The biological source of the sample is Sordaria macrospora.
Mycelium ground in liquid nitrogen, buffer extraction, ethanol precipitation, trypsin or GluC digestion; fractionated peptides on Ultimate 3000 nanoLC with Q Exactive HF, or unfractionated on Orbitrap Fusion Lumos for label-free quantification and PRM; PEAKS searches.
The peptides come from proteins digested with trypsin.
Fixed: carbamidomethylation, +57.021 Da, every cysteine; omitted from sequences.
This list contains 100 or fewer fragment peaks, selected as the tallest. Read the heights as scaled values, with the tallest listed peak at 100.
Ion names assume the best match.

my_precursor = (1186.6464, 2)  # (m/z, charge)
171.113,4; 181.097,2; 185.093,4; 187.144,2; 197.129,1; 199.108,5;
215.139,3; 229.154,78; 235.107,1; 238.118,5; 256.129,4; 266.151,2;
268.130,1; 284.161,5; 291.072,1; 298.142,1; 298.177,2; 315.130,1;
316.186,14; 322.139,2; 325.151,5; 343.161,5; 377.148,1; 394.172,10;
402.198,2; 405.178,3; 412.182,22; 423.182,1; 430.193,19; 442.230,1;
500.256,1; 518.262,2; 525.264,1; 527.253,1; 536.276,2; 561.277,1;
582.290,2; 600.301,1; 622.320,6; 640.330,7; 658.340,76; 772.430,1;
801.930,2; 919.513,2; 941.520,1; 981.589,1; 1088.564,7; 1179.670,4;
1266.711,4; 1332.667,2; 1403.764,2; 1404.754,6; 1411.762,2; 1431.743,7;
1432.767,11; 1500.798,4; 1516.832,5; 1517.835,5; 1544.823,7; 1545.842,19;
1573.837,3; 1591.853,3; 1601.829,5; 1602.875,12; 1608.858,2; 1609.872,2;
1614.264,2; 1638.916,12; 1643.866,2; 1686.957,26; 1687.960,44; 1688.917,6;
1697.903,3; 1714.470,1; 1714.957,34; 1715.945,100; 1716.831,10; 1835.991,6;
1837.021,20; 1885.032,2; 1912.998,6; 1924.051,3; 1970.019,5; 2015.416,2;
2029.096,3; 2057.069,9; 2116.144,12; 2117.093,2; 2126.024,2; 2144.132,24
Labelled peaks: 229.154 y2 +PL | 316.186 y3 +S | 561.277 y6 +TGS | 658.340 y7 +P | 941.520 y10 +LGL | 1638.916 y16 | 1837.021 y18 +PT | 1924.051 y19 +S | 215.139 b2 +IT | 536.276 b5 +SFS | 1088.564 b10 | 1431.743 b13 +PFV | 1544.823 b14 +L | 1714.957 b16 +GL | 2057.069 b20 | 2144.132 b21 +S | 298.177 y3-H2O | 442.230 y5-H2O | 640.330 y7-H2O | 1266.711 y13-H2O | 197.129 b2-H2O | 284.161 b3-H2O | 518.262 b5-H2O | 1697.903 b16-NH3 | 187.144 a2 | 1403.764 a13 | 1686.957 a16 | 2029.096 a20 | 2116.144 a21 | 171.113 int(LG) | 181.097 int(PT-H2O) | 185.093 int(SP) | 199.108 int(PT) | 235.107 int(SF) | 238.118 int(PTG-H2O) | 256.129 int(PTG) | 322.139 int(SFS) | 343.161 int(PTGS) | 430.193 int(PTGSS) | 1687.960 a16 isotope
Plausible peptides: {"ITSFSPTPTRPFVLGLPTGSSPL": "high"}
PTMs: none
Monoisotopic mass: 2371.2787 Da
Precursor error: -0.2 ppm
Bond coverage: 11 of 22
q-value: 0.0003
Protein: glucosamine-6-phosphate deaminase (SMACR_03835, A0A8S8ZHP8)
Residues: 24-46
Residues the ladder does not order: I1-T2, S3-F4, P6-T7, P8-R10, P11-V13, G15-L16, T18-S20, P22-L23